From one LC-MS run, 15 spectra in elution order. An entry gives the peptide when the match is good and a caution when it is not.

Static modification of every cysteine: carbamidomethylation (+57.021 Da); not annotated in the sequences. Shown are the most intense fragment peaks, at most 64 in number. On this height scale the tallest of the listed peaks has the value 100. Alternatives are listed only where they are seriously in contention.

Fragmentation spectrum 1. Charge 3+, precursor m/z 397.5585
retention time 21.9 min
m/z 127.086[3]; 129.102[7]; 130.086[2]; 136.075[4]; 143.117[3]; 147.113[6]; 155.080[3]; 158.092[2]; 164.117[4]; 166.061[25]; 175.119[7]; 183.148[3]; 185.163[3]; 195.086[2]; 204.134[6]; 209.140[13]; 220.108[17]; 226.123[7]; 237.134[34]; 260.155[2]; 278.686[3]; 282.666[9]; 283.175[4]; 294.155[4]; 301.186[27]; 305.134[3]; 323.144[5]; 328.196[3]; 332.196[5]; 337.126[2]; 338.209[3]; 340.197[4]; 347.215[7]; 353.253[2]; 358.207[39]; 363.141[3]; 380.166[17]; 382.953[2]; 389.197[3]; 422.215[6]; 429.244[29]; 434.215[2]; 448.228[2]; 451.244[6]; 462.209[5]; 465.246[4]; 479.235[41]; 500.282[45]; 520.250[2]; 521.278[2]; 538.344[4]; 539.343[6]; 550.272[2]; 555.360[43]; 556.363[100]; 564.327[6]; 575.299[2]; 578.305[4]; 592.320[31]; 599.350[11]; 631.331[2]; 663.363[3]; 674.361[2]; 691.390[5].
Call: ANHGVIVAAGPGK [very high, 99%]
Mass error: -2.6 ppm
Matched intensity: 48%
Cleavages seen: 10 of 12
Peak identities:
m/z 127.086: internal GP-CO
m/z 129.102: y1-H2O
m/z 130.086: y1-NH3
m/z 147.113: y1
m/z 155.080: internal GP
m/z 158.092: a2
m/z 195.086: internal HG
m/z 204.134: y2
m/z 283.175: y3-H2O
m/z 294.155: internal HGV
m/z 301.186: y3
m/z 305.134: b3-H2O
m/z 323.144: b3
m/z 340.197: y4-H2O
m/z 358.207: y4
m/z 363.141: b4-NH3
m/z 380.166: b4
m/z 429.244: y5
m/z 451.244: a5
m/z 462.209: b5-NH3
m/z 479.235: b5
m/z 500.282: y6
m/z 564.327: a6
m/z 592.320: b6
m/z 599.350: y7
m/z 674.361: b7-NH3
m/z 691.390: b7

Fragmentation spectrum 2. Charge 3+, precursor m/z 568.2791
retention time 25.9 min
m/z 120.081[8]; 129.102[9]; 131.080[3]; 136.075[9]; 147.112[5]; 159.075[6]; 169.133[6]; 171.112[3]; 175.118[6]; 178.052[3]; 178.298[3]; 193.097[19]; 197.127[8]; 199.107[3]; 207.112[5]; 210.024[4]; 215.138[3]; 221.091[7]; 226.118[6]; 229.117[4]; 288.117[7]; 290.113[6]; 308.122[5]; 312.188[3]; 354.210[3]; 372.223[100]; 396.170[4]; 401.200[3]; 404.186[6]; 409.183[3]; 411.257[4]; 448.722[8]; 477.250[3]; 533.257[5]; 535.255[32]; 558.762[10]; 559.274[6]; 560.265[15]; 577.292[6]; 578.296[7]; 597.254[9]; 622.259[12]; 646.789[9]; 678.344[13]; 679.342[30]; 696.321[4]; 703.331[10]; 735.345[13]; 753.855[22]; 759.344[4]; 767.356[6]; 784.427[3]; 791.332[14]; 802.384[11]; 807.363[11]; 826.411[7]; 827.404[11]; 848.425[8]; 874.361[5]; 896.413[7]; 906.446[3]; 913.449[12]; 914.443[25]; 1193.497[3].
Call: VPTLVNCKPCDGSGAK [high, 90%]
Mass error: -1.4 ppm
Matched intensity: 24%
Cleavages seen: 7 of 15
Peak identities:
m/z 129.102: y1-H2O
m/z 147.112: y1
m/z 169.133: a2
m/z 197.127: b2
m/z 396.170: y8++
m/z 411.257: b4
m/z 535.255: y15+++
m/z 597.254: y11++
m/z 646.789: y12++
m/z 703.331: y13++
m/z 753.855: y14++
m/z 791.332: y8
m/z 802.384: y15++
m/z 1193.497: y11

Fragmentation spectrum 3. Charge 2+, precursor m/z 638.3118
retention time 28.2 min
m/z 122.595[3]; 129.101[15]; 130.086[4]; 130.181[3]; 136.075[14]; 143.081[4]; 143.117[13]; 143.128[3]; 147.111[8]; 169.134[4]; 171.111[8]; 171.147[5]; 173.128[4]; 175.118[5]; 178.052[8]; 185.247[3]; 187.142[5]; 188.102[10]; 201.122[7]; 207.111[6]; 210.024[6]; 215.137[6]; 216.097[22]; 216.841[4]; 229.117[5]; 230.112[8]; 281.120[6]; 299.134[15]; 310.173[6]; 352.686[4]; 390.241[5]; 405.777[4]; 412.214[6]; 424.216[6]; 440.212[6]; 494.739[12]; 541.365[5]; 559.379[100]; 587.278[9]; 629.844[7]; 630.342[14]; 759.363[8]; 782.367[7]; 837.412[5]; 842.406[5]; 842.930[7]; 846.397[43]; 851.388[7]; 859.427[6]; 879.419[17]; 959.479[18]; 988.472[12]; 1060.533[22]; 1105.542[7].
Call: NTTLSTAYNYK [very high, 99%]
Mass error: -4.1 ppm
Matched intensity: 37%
Cleavages seen: 8 of 10
Peak identities:
m/z 129.101: y1-H2O
m/z 130.086: y1-NH3
m/z 136.075: Y immonium
m/z 147.111: y1
m/z 188.102: a2
m/z 216.097: b2
m/z 299.134: b3-H2O
m/z 310.173: y2
m/z 412.214: b4-H2O
m/z 424.216: y3
m/z 587.278: y4
m/z 759.363: y6
m/z 846.397: y7
m/z 959.479: y8
m/z 1060.533: y9

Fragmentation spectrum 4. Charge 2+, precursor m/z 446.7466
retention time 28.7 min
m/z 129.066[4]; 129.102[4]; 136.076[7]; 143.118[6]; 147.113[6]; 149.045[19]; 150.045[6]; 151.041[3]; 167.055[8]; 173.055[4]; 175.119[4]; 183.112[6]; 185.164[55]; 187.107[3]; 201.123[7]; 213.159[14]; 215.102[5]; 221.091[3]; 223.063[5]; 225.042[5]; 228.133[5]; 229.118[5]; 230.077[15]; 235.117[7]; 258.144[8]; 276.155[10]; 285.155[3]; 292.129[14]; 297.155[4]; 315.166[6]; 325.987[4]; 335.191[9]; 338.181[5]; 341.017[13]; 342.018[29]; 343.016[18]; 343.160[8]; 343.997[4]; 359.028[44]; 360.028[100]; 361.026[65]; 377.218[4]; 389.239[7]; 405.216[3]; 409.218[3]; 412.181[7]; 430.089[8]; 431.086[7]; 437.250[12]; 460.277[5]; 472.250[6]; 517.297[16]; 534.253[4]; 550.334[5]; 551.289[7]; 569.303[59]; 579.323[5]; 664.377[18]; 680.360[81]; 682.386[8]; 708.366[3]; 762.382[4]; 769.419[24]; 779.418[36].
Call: LDNIVYR [high, 90%]
Mass error: -3.1 ppm
Matched intensity: 9%
Cleavages seen: 5 of 6
Peak identities:
m/z 136.076: Y immonium
m/z 175.119: y1
m/z 201.123: a2
m/z 229.118: b2
m/z 315.166: a3
m/z 338.181: y2
m/z 343.160: b3
m/z 437.250: y3
m/z 550.334: y4
m/z 664.377: y5
m/z 762.382: y6-NH3
Likely interfering peptide: IVYGALEK [z=2] - y1 147.113, b2 213.159, y2 276.155, y3 389.239, y4 460.277, y5 517.297, y6 680.360

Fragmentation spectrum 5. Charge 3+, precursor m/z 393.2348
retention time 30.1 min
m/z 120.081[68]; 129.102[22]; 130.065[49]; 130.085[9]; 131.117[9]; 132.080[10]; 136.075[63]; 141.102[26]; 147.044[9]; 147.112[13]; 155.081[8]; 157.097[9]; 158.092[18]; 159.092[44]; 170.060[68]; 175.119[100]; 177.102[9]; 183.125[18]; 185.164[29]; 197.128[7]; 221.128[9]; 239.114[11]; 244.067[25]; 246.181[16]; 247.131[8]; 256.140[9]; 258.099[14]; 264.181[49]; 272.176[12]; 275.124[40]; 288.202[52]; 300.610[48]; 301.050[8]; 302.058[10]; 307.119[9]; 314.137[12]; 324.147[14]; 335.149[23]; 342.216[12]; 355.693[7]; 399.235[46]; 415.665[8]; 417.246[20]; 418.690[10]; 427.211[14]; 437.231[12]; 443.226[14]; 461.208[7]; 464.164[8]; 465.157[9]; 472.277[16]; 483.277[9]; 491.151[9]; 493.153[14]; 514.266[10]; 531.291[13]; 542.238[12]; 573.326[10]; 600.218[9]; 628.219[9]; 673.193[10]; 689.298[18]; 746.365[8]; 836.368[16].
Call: LVAALHTPEVK [high, 90%]
Mass error: -3.5 ppm
Matched intensity: 10%
Cleavages seen: 6 of 10
Peak identities:
m/z 129.102: y1-H2O
m/z 130.085: y1-NH3
m/z 147.112: y1
m/z 185.164: a2
m/z 246.181: y2
m/z 355.693: y6++
m/z 472.277: y4
m/z 483.277: y9++
m/z 573.326: y5

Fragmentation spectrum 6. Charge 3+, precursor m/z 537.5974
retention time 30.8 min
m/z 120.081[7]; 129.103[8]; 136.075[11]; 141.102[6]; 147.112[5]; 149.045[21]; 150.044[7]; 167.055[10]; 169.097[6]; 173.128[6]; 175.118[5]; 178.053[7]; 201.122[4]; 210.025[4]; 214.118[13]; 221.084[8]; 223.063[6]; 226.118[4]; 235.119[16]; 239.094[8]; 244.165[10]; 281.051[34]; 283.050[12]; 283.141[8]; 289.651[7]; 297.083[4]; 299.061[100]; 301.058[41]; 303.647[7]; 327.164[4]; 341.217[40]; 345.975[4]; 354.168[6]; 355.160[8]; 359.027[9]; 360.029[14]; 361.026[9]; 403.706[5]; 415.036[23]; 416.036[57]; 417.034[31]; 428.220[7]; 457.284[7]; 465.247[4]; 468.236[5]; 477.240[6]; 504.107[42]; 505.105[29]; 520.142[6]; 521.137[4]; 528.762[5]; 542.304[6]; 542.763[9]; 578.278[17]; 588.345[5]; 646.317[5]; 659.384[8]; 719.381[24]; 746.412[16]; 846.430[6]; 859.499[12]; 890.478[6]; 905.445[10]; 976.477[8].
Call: YFTQALAEDDPGRK [low, 55%]
Peak identities:
m/z 120.081: F immonium
m/z 129.103: y1-H2O
m/z 136.075: Y immonium
m/z 147.112: y1
m/z 283.141: a2
m/z 457.284: y4

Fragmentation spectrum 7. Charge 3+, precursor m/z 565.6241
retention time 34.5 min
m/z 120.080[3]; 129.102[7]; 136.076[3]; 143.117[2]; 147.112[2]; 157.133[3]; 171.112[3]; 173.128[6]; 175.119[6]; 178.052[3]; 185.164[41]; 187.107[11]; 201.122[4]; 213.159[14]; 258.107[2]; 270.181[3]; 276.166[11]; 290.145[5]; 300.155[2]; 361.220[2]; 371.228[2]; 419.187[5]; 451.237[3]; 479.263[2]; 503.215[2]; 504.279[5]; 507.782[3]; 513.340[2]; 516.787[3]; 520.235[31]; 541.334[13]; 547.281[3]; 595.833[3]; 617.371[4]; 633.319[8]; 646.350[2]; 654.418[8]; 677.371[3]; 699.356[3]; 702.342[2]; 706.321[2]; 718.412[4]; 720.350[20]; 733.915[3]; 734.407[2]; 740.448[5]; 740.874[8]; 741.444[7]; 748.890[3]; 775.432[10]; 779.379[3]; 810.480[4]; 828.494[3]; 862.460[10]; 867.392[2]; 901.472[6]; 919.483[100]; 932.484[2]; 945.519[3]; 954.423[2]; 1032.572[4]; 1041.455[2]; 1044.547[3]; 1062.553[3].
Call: KIDAILSSM(ox)SITEDR [very high, 99%]
Mass error: -3.1 ppm
Matched intensity: 27%
Cleavages seen: 10 of 14
Peak identities:
m/z 175.119: y1
m/z 290.145: y2
m/z 300.155: internal IDA
m/z 371.228: b7++
m/z 419.187: y3
m/z 513.340: a5
m/z 520.235: y4
m/z 541.334: b5
m/z 633.319: y5
m/z 654.418: b6
m/z 702.342: y6-H2O
m/z 720.350: y6
m/z 741.444: b7
m/z 867.392: y7
m/z 954.423: y8
m/z 1041.455: y9
m/z 1044.547: b10-H2O
m/z 1062.553: b10
Likely interfering peptide: VIGSGTILDTR [z=2] - b2 213.159, b3 270.181, y2 276.166, y4 504.279, y6 718.412, y7 775.432, y8 862.460, y9 919.483, y10 1032.572

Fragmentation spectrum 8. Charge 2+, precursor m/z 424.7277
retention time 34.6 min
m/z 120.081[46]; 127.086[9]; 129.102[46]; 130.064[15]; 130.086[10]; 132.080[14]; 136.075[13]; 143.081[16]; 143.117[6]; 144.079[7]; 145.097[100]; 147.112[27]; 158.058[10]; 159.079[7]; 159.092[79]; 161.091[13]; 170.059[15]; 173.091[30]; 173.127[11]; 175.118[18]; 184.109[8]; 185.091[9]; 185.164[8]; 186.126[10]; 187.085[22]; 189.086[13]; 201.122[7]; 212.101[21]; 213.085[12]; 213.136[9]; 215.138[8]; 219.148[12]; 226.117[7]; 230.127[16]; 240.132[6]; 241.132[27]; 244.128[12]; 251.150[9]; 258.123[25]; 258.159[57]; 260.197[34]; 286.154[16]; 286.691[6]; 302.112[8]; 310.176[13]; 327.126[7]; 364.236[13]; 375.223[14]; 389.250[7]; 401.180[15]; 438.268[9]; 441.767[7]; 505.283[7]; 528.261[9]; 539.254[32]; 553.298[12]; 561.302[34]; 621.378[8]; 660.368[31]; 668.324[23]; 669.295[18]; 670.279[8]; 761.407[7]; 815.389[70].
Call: STVWDLK [very high, 99%]
Mass error: -3.7 ppm
Matched intensity: 27%
Cleavages seen: 6 of 6
Peak identities:
m/z 129.102: y1-H2O
m/z 130.086: y1-NH3
m/z 147.112: y1
m/z 159.092: W immonium
m/z 161.091: a2
m/z 189.086: b2
m/z 260.197: y2
m/z 375.223: y3
m/z 401.180: internal VWD
m/z 561.302: y4
m/z 660.368: y5
m/z 761.407: y6

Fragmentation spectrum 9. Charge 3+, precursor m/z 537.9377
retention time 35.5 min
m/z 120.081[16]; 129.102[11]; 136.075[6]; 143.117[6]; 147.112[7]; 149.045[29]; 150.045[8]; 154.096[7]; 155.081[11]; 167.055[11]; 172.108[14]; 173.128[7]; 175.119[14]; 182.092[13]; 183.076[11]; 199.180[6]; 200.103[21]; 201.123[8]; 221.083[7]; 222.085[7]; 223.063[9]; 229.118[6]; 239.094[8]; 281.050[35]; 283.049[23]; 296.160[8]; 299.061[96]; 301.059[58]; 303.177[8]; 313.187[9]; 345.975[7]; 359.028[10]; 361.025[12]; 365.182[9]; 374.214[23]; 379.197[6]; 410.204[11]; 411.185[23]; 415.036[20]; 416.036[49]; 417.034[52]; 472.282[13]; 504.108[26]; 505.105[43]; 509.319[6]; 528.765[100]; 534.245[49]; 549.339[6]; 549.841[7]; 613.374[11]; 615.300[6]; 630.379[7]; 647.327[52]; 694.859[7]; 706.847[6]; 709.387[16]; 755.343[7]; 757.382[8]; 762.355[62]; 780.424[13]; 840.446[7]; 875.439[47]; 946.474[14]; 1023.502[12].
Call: AQEFLNEATADFKK [high, 90%]
Mass error: -1.7 ppm
Matched intensity: 12%
Cleavages seen: 5 of 13
Peak identities:
m/z 120.081: F immonium
m/z 129.102: y1-H2O
m/z 147.112: y1
m/z 172.108: a2
m/z 182.092: b2-H2O
m/z 183.076: b2-NH3
m/z 200.103: b2
m/z 296.160: y5-NH3++
m/z 709.387: y6
m/z 780.424: y7
m/z 1023.502: y9

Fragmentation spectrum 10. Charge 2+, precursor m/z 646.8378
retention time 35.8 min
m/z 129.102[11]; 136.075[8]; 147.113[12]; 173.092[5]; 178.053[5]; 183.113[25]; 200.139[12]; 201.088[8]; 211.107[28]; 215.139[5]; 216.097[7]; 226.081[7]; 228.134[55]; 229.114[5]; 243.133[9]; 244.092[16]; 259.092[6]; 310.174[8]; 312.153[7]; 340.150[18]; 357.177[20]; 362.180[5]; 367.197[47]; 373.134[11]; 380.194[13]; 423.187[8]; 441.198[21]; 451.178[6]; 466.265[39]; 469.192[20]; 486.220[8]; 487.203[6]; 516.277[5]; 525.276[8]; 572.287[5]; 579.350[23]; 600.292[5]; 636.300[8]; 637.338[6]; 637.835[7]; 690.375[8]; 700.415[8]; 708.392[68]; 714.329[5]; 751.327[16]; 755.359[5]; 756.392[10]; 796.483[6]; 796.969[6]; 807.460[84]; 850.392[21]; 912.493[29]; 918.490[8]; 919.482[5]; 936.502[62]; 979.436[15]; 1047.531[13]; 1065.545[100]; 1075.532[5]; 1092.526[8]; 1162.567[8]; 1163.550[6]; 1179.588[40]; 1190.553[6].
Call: LNEEVEIVGYK [very high, 99%]
Mass error: -3.8 ppm
Matched intensity: 73%
Cleavages seen: 10 of 10
Peak identities:
m/z 129.102: y1-H2O
m/z 136.075: Y immonium
m/z 147.113: y1
m/z 200.139: a2
m/z 211.107: b2-NH3
m/z 215.139: internal EI-CO
m/z 216.097: internal NE-CO
m/z 226.081: internal NE-H2O
m/z 228.134: b2
m/z 243.133: internal EI
m/z 244.092: internal NE
m/z 259.092: internal EE
m/z 310.174: y2
m/z 340.150: b3-NH3
m/z 357.177: b3
m/z 367.197: y3
m/z 373.134: internal NEE
m/z 466.265: y4
m/z 469.192: b4-NH3
m/z 486.220: b4
m/z 487.203: internal EEVE
m/z 579.350: y5
m/z 637.835: precursor-H2O++
m/z 690.375: y6-H2O
m/z 708.392: y6
m/z 714.329: b6
m/z 807.460: y7
m/z 918.490: y8-H2O
m/z 919.482: y8-NH3
m/z 936.502: y8
m/z 1047.531: y9-H2O
m/z 1065.545: y9
m/z 1162.567: y10-NH3
m/z 1179.588: y10

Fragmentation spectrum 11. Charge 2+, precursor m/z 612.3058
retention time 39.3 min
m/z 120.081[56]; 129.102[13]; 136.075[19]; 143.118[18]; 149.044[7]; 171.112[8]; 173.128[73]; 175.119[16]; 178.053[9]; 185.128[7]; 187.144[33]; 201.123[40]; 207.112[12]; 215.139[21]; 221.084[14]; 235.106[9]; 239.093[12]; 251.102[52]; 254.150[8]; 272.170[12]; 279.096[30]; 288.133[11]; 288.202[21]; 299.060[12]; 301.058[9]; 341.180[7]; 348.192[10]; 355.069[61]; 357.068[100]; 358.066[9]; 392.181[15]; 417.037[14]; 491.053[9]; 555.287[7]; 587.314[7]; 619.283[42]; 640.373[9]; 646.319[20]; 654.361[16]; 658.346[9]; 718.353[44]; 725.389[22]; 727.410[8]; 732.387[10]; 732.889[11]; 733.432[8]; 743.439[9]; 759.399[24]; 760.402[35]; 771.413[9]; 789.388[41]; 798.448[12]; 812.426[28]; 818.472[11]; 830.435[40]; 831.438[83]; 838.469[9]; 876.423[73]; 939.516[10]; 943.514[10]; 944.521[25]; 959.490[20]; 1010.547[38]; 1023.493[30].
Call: SLFSAVEM(ox)APR [very high, 99%]
Mass error: -3.7 ppm
Matched intensity: 37%
Cleavages seen: 7 of 10
Peak identities:
m/z 120.081: F immonium
m/z 173.128: a2
m/z 175.119: y1
m/z 201.123: b2
m/z 272.170: y2
m/z 348.192: b3
m/z 555.287: y5-CH4SO
m/z 587.314: b6-H2O
m/z 619.283: y5
m/z 654.361: y6-CH4SO
m/z 718.353: y6
m/z 725.389: y7-CH4SO
m/z 789.388: y7
m/z 812.426: y8-CH4SO
m/z 876.423: y8
m/z 959.490: y9-CH4SO
m/z 1023.493: y9

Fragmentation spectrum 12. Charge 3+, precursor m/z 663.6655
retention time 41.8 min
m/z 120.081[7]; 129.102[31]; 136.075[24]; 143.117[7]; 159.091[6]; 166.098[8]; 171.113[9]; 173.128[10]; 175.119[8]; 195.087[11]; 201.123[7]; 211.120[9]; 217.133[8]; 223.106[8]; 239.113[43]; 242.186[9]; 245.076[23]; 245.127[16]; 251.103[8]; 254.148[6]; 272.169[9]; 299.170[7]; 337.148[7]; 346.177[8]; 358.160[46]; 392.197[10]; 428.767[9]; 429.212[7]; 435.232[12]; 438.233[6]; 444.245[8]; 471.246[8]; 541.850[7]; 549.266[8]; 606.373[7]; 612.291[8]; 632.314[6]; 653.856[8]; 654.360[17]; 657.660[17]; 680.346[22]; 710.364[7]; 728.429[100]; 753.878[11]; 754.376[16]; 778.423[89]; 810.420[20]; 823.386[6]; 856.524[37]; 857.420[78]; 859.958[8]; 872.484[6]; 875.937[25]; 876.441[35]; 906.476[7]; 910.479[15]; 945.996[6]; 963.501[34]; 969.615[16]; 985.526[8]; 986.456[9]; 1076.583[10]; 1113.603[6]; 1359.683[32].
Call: HTPFFPNYKPQFYFR [very high, 99%]
Mass error: +0.7 ppm
Matched intensity: 36%
Cleavages seen: 7 of 14
Peak identities:
m/z 120.081: F immonium
m/z 136.075: Y immonium
m/z 175.119: y1
m/z 211.120: a2
m/z 239.113: b2
m/z 346.177: internal TPF
m/z 392.197: internal PFF
m/z 429.212: y6++
m/z 612.291: b5-H2O
m/z 632.314: y4
m/z 657.660: precursor-H2O+++
m/z 680.346: y10++
m/z 753.878: y11++
m/z 754.376: y11++ M+1
m/z 823.386: b7-H2O
m/z 857.420: y6
m/z 875.937: y13++
m/z 876.441: y13++ M+1
m/z 985.526: y7
m/z 986.456: b8-H2O
m/z 1359.683: y10

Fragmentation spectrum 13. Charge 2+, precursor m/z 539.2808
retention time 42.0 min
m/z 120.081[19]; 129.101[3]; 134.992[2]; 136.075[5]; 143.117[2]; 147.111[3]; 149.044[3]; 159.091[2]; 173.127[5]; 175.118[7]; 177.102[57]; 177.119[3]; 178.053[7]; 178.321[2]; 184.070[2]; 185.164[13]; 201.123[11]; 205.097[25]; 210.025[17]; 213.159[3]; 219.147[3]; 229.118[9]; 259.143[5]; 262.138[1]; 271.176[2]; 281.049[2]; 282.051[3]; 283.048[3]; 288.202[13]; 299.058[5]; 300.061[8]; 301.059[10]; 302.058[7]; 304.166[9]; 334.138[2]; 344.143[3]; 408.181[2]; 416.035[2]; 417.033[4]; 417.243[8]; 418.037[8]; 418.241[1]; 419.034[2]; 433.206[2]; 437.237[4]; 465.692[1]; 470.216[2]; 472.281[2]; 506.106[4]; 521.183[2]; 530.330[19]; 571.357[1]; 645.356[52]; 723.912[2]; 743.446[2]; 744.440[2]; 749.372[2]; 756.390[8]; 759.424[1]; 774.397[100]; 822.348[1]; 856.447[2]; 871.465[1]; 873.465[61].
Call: GFVEDLELR [very high, 99%]
Mass error: -2.9 ppm
Matched intensity: 72%
Cleavages seen: 7 of 8
Peak identities:
m/z 120.081: F immonium
m/z 175.118: y1
m/z 177.102: a2
m/z 201.123: internal VE-CO
m/z 205.097: b2
m/z 229.118: internal VE
m/z 271.176: y2-NH3
m/z 288.202: y2
m/z 304.166: b3
m/z 344.143: internal VED
m/z 417.243: y3
m/z 433.206: b4
m/z 437.237: y7++
m/z 530.330: y4
m/z 645.356: y5
m/z 756.390: y6-H2O
m/z 774.397: y6
m/z 856.447: y7-NH3
m/z 873.465: y7

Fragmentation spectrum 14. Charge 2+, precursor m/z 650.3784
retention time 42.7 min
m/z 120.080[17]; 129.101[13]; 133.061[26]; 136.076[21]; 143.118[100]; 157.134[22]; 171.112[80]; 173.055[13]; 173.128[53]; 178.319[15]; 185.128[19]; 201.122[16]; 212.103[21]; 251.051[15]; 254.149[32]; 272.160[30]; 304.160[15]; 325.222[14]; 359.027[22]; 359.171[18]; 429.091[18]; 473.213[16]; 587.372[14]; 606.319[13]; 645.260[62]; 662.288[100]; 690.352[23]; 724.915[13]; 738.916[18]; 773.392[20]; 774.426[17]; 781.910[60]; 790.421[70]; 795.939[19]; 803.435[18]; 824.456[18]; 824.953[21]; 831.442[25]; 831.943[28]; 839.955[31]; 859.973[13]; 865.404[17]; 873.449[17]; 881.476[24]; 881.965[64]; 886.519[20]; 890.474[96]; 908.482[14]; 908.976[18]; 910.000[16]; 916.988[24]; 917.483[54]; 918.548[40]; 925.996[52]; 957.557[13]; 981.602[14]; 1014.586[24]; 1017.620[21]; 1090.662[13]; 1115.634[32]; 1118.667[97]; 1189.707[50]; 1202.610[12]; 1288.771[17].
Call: IATGADAILIDVK [high, 90%]
Mass error: -1.8 ppm
Matched intensity: 8%
Cleavages seen: 5 of 12
Peak identities:
m/z 129.101: y1-H2O
m/z 157.134: a2
m/z 185.128: b2
m/z 587.372: y5
m/z 886.519: y8
m/z 957.557: y9
m/z 1014.586: y10
m/z 1115.634: y11

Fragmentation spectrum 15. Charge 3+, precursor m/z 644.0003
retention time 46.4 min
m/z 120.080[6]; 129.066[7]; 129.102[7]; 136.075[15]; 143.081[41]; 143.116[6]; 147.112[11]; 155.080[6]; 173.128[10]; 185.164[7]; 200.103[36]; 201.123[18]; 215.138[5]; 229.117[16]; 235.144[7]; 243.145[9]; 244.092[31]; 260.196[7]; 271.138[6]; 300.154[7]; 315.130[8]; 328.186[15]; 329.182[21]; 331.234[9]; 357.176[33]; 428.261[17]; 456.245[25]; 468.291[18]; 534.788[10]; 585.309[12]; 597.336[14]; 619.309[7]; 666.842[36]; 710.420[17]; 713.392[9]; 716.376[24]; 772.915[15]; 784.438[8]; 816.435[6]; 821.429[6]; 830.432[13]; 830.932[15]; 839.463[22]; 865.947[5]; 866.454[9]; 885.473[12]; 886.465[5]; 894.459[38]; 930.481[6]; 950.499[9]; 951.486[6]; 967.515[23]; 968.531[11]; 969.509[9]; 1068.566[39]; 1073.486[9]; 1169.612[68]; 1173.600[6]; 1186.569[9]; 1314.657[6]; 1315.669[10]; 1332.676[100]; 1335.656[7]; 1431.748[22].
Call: AAGADLVYTTQELEHALK [very high, 99%]
Mass error: -2.7 ppm
Matched intensity: 78%
Cleavages seen: 16 of 17
Peak identities:
m/z 129.066: internal AG
m/z 129.102: y1-H2O
m/z 136.075: Y immonium
m/z 143.081: b2
m/z 147.112: y1
m/z 200.103: b3
m/z 201.123: internal DL-CO
m/z 229.117: internal DL
m/z 243.145: a4
m/z 244.092: internal GAD
m/z 260.196: y2
m/z 271.138: b4
m/z 300.154: internal ADL
m/z 315.130: internal AGAD
m/z 328.186: internal DLV
m/z 331.234: y3
m/z 357.176: internal GADL
m/z 468.291: y4
m/z 534.788: y9++
m/z 585.309: y10++
m/z 597.336: y5
m/z 666.842: y11++
m/z 710.420: y6
m/z 716.376: y12++
m/z 772.915: y13++
m/z 821.429: y14-H2O++
m/z 830.432: y14++
m/z 830.932: y14++ M+1
m/z 839.463: y7
m/z 865.947: y15++
m/z 866.454: y15++ M+1
m/z 894.459: y16++
m/z 950.499: y8-NH3
m/z 967.515: y8
m/z 1068.566: y9
m/z 1169.612: y10
m/z 1314.657: y11-H2O
m/z 1315.669: y11-H2O M+1
m/z 1332.676: y11
m/z 1431.748: y12

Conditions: The proteins underwent trypsin digestion. Mass spectrometer: LTQ Orbitrap Elite. Fragmentation method: HCD.